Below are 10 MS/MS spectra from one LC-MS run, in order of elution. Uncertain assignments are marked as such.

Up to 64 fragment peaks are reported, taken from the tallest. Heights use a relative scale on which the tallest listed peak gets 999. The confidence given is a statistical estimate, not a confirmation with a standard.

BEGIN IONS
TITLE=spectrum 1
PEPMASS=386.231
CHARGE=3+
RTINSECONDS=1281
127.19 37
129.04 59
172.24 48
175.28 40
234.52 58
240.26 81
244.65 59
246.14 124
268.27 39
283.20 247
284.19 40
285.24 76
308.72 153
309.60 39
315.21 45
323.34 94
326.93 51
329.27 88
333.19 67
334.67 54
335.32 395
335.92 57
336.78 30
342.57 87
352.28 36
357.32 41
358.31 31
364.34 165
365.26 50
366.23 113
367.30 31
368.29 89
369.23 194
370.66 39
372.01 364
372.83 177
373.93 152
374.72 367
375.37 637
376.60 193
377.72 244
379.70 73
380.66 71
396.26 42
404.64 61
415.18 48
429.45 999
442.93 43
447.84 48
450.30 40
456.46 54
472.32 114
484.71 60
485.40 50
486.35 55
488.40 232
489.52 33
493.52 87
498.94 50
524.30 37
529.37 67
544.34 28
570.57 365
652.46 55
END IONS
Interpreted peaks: y1 (175.28) | y2 (246.14) | y3 (375.37) | y4 (488.40) | y5++ (308.72) | y7++ (429.45) | y8++ (493.52) | y8+++ (329.27) | b5++ (335.32) | b2-NH3 (283.20) | y4 iso1 (489.52)
Best hit: K[+43.0058]QIQKLEAR
How sure: 0.35
Other contenders: [+43.0058]-KQIQKLEAR [0.25]; [+43.0058]-KQLQKLEAR [0.25]; another sequence or form [0.15]

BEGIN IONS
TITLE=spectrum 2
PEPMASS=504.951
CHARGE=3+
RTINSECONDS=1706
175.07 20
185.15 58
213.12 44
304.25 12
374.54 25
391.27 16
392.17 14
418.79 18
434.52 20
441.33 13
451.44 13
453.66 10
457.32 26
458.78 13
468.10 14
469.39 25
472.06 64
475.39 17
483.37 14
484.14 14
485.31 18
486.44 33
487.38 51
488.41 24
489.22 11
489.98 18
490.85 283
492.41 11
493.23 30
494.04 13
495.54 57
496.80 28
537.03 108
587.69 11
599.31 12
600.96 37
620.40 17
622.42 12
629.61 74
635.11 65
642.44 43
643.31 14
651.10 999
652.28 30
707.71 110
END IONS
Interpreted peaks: y9++ (537.03) | y11++ (651.10) | y12++ (707.71) | b2 (213.12) | a2 (185.15)
Best hit: VLGK[+43.0058]PKQEELNSK
How sure: 0.70
Other contenders: VLGKPKQEELNSK[+43.0058] [0.10]; another sequence or form [0.20]
The doubt is over which residue is modified.

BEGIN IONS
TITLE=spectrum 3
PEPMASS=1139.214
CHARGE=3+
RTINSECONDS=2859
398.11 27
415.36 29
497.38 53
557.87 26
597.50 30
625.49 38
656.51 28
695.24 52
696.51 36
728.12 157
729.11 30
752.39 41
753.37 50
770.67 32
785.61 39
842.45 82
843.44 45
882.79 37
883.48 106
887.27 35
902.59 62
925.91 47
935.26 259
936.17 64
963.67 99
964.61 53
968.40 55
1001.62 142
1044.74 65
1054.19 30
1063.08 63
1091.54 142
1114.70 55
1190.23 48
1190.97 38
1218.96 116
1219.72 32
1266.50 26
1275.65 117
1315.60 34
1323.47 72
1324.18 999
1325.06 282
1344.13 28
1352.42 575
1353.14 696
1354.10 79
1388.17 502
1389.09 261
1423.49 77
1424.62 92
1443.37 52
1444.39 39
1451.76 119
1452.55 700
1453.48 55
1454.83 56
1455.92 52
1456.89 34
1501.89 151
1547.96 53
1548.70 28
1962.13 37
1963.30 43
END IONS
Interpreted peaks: none made
Best hit: unidentified

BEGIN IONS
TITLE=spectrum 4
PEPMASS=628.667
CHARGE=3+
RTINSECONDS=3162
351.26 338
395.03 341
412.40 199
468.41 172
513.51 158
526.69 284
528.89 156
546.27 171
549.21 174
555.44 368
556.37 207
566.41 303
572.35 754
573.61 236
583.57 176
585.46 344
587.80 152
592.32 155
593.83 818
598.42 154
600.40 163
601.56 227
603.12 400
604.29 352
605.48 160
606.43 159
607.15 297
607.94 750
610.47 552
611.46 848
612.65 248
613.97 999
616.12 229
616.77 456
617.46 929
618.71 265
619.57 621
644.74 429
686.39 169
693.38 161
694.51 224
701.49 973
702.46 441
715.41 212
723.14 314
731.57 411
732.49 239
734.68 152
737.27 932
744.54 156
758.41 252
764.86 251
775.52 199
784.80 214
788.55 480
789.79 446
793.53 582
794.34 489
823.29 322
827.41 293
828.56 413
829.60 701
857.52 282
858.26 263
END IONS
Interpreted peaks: y6 (701.49) | y7 (788.55) | y8++ (468.41) | y10++ (555.44) | y12++ (686.39) | y13++ (737.27) | y14++ (793.53) | y15++ (857.52) | b4 (412.40) | b5 (513.51) | b7 (775.52) | b11++ (592.32) | y6 iso1 (702.46)
Best hit: GLKLTFDSSFSPNTGK[+57.0215]K
How sure: 0.65
Other contenders: GLKLTFDSSFSPNTGKK[+57.0215] [0.05]; another sequence or form [0.30]
The doubt is over which residue is modified.

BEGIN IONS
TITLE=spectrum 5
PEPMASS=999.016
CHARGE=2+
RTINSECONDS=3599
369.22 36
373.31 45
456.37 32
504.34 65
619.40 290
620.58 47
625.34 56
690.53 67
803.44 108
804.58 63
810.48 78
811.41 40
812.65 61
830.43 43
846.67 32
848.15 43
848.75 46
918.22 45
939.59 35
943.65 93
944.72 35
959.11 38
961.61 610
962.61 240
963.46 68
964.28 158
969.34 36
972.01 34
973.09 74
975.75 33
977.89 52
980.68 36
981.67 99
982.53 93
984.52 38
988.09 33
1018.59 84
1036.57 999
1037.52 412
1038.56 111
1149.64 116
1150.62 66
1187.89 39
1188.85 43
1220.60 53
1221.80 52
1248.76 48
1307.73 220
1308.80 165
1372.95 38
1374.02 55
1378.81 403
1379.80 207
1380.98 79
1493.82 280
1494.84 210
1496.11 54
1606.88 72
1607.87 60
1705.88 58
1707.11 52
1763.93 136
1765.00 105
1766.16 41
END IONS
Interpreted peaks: y5 (625.34) | y7 (810.48) | y8 (939.59) | y9 (1036.57) | y10 (1149.64) | y11 (1220.60) | y12 (1307.73) | y13 (1378.81) | y14 (1493.82) | y15 (1606.88) | y16 (1705.88) | b4 (504.34) | b5 (619.40) | b6 (690.53) | b9 (961.61) | b16 (1763.93) | y9-H2O (1018.59) | b3-H2O (373.31) | b8-H2O (830.43) | b9-H2O (943.65) | b5 iso1 (620.58) | y7 iso1 (811.41) | b9 iso1 (962.61) | y9 iso1 (1037.52) | y10 iso1 (1150.62) | y12 iso1 (1308.80) | y13 iso1 (1379.80) | y14 iso1 (1494.84) | y15 iso1 (1607.87) | b16 iso1 (1765.00)
Best hit: YKVLN[+0.9840]ASAIPEGQYIDSK
How sure: 0.99
Taxon: Mus musculus | Order not shown by the fragments: Y1-K2, G12-Q13, Y14-D16, S17-K18

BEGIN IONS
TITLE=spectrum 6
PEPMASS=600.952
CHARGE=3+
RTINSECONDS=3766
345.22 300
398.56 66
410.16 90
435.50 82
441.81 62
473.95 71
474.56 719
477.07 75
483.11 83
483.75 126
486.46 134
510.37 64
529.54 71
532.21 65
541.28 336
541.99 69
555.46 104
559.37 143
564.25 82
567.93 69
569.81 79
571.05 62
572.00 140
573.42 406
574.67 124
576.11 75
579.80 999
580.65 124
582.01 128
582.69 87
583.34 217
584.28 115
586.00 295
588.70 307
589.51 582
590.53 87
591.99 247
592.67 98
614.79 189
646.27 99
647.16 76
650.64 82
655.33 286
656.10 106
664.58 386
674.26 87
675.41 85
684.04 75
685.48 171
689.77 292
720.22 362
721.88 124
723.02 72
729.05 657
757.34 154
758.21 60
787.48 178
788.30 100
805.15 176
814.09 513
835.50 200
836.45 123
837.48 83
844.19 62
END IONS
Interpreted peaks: y3 (345.22) | y4 (474.56) | y5 (573.42) | y7 (835.50) | y8++ (483.11) | y9++ (564.25) | b6 (674.26) | b8++ (483.75) | b9++ (541.28) | b11++ (664.58) | b12++ (729.05) | b13++ (757.34) | b14++ (814.09) | b10++ or y10++ (614.79) | y6 or b12-H2O++ (720.22) | y7 iso1 (836.45)
Best hit: [+57.0215]-NKDTGTYEDFVEGLR
How sure: 0.25
Other contenders: NK[+57.0215]DTGTYEDFVEGLR [0.25]; NKD[+57.0215]TGTYEDFVEGLR [0.20]; another sequence or form [0.30]
The doubt is over which residue is modified.

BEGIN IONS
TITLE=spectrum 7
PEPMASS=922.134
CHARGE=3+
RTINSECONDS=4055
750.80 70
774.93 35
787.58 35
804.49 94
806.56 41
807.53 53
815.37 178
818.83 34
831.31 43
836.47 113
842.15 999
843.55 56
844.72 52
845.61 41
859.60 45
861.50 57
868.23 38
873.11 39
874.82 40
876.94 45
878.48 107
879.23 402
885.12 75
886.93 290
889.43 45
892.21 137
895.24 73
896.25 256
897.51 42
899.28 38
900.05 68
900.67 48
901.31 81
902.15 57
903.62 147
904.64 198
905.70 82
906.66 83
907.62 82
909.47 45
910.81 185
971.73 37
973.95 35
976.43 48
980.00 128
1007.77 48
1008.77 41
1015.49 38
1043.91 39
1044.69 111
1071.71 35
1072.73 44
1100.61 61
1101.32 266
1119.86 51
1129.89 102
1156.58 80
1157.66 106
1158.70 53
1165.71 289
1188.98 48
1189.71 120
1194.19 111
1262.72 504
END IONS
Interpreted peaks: y9 (1044.69) | y10 (1157.66) | y14++ (815.37) | y15++ (879.23) | b6 (807.53) | b13++ (804.49) | y10 iso1 (1158.70)
Best hit: [+57.0215]-IQHELEEAEERADIAESQVNKLR
How sure: 0.15
Other contenders: IQH[+57.0215]ELEEAEERADIAESQVNKLR [0.10]; IQHE[+57.0215]LEEAEERADIAESQVNKLR [0.05]; another sequence or form [0.70]
The doubt is over which residue is modified.

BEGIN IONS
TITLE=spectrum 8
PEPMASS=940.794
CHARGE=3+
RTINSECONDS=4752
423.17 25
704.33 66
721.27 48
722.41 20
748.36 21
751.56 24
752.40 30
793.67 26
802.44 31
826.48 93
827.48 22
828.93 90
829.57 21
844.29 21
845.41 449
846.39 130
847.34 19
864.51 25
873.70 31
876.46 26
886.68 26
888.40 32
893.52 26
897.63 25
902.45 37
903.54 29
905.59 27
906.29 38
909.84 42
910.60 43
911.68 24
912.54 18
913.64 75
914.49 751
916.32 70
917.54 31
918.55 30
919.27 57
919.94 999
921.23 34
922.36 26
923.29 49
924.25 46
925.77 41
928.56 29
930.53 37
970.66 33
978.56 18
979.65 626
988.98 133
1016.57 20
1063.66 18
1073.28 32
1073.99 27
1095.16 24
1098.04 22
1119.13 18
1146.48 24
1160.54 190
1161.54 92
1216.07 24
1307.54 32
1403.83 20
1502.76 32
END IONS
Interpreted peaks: y6 (748.36) | y7 (845.41) | y8 (916.32) | y10 (1146.48) | y19++ (1016.57) | b10 (876.46) | b15 (1403.83) | b16 (1502.76) | b17++ (802.44) | b19++ (902.45) | b25++ (1216.07) | b13-NH3 (1160.54) | b18-H2O++ (828.93) | b21-H2O++ (979.65) | y7 iso1 (846.39) | b13-NH3 iso1 (1161.54)
Best hit: ATN[+0.9840]GSGQATSTAELLVTAETAPPNFSQR
How sure: 0.85
Other contenders: ATNGSGQ[+0.9840]ATSTAELLVTAETAPPNFSQR [0.05]
The doubt is over which residue is modified.
Taxon: Mus musculus | Order not shown by the fragments: A1-T9, T11-L15, P23-F25, S26-R28

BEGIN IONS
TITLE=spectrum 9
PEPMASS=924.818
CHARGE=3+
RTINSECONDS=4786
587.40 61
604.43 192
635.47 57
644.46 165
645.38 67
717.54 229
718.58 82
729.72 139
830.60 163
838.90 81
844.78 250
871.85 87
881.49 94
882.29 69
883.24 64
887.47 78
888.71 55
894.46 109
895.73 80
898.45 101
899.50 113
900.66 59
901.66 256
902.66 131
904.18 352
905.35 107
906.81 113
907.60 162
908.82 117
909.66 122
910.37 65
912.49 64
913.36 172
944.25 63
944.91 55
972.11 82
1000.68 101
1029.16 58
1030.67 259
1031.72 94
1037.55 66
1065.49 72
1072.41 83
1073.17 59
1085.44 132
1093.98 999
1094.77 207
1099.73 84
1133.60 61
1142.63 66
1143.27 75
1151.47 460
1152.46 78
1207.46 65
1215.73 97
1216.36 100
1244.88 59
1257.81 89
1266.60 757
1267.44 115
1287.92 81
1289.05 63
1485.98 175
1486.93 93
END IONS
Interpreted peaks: y5 (604.43) | y6 (717.54) | y7 (830.60) | y8 (901.66) | y9 (1030.67) | y11 (1287.92) | y16++ (944.25) | y17++ (1000.68) | y19++ (1093.98) | y19+++ (729.72) | y20++ (1151.47) | y21++ (1215.73) | y22++ (1266.60) | y22+++ (844.78) | b5 (587.40) | b17++ (972.11) | b19++ (1085.44) | b6 or y11++ (644.46) | y6 iso1 (718.58) | y8 iso1 (902.66) | y9 iso1 (1031.72) | y11 iso1 (1289.05)
Best hit: LQTEN[+0.9840]GELSRQLDEKEALISQLTR
How sure: 0.60
Other contenders: another sequence or form [0.40]

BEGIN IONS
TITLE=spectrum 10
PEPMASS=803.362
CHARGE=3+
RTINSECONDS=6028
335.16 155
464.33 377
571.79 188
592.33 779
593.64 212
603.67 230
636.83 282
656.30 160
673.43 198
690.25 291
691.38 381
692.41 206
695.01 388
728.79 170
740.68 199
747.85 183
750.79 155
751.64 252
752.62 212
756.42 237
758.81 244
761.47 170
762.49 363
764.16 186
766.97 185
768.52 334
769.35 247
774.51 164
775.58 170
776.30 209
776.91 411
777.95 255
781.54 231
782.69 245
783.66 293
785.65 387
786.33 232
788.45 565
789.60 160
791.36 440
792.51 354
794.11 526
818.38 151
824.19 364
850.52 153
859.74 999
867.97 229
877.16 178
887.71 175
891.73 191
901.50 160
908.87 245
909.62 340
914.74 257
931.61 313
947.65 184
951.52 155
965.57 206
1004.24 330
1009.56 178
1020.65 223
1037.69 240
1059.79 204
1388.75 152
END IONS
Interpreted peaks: y2 (335.16) | y3 (464.33) | y4 (592.33) | y5 (691.38) | y6 (762.49) | y8 (1020.65) | b6 (690.25) | b7 (818.38) | b8 (931.61) | b12 (1388.75) | b12++ (695.01) | b14++ (824.19) | b15++ (859.74) | b16++ (908.87) | b18++ (1037.69) | y5-H2O (673.43) | b15-H2O++ (850.52) | y5 iso1 (692.41)
Best hit: [+57.0215]-MDADLSQLQTEVEEAVQEC[+57.0215]R
How sure: 0.45
Other contenders: M[+57.0215]DADLSQLQTEVEEAVQEC[+57.0215]R [0.10]; MD[+57.0215]ADLSQLQTEVEEAVQEC[+57.0215]R [0.10]; MDAD[+57.0215]LSQLQTEVEEAVQEC[+57.0215]R [0.10]; another sequence or form [0.25]
The doubt is over which residue is modified.

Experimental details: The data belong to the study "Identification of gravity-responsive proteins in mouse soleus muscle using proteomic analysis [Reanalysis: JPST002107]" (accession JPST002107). Organism(s): Mus musculus. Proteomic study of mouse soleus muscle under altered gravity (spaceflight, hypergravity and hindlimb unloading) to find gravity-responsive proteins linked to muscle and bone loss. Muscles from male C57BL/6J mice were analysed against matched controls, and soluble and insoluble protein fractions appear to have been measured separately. Sample details: strain: C57BL/6J; material: soleus muscle; treatment: hindlimb unloading. Proteins were proteolysed with trypsin. Data acquired on LTQ Orbitrap Elite. Low-resolution MS/MS; allow 0.5 m/z on fragment masses.